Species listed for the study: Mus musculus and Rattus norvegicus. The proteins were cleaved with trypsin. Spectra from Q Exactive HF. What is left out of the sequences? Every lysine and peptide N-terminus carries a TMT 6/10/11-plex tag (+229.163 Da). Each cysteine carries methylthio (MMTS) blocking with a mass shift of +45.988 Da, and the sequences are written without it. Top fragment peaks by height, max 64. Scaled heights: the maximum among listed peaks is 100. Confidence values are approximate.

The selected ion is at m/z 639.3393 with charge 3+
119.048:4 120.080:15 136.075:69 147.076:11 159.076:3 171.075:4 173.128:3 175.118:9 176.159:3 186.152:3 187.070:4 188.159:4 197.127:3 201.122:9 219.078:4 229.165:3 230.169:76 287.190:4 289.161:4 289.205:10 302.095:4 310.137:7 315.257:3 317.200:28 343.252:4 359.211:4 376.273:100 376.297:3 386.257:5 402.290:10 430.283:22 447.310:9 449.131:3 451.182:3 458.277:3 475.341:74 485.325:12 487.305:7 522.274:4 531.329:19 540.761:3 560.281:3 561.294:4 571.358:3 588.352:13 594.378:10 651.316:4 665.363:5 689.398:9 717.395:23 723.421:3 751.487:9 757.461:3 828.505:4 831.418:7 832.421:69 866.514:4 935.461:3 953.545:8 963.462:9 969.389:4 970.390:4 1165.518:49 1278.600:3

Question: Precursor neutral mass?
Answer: 1914.996 Da, found by subtracting 1.00728 from the m/z and multiplying the difference by 3.

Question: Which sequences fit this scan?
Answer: {"SITGEDMSDIYVK": "confident, 99%"}

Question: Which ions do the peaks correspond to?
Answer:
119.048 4 ?
120.080 15 ?
136.075 69 imm. Y
147.076 11 ?
159.076 3 int TG
171.075 4 ?
173.128 3 ?
175.118 9 ?
176.159 3 ?
186.152 3 ?
187.070 4 int GE
188.159 4 ?
197.127 3 ?
201.122 9 ?
219.078 4 int MS
229.165 3 ?
230.169 76 cleaved tag
287.190 4 ?
289.161 4 ?
289.205 10 a1
302.095 4 int GED
310.137 7 ?
315.257 3 ?
317.200 28 b1
343.252 4 ?
359.211 4 ?
376.273 100 y1
376.297 3 ?
386.257 5 ?
402.290 10 a2
430.283 22 b2
447.310 9 ?
449.131 3 int DMSD
451.182 3 ?
458.277 3 ?
475.341 74 y2
485.325 12 ?
487.305 7 ?
522.274 4 ?
531.329 19 b3
540.761 3 ?
560.281 3 ?
561.294 4 ?
571.358 3 ?
588.352 13 b4
594.378 10 ?
651.316 4 ?
665.363 5 ?
689.398 9 a5
717.395 23 b5
723.421 3 ?
751.487 9 y4
757.461 3 ?
828.505 4 ?
831.418 7 ?
832.421 69 b6
866.514 4 y5
935.461 3 a7
953.545 8 y6
963.462 9 b7
969.389 4 ?
970.390 4 ?
1165.518 49 b9
1278.600 3 b10